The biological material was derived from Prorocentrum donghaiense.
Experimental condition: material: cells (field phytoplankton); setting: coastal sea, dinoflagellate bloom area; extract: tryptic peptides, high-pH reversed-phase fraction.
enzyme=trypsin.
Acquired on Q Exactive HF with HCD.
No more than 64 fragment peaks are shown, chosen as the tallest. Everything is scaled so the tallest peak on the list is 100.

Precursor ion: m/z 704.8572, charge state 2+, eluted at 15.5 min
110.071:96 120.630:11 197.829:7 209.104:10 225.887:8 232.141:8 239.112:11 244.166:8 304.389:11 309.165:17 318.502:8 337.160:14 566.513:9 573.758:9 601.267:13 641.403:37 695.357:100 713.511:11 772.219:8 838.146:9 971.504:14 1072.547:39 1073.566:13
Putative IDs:
- AGAHTYLPHTQGR, probability 0.90
Precursor error: -0.6 ppm
Explained intensity: 68%
Bonds covered: 5 of 12
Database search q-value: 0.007
Precursor neutral mass: 1407.700 Da
Residues the ladder does not order: A1-H4, P8-Q11, G12-R13
Ion assignments: y2+ 232.14 | y6+ 695.36 | y8+ 971.50 | y9+ 1072.55 | b4+ 337.16 | b6+ 601.27 | a4+ 309.17 | int AH 209.10 | int HT 239.11 | imm. H 110.07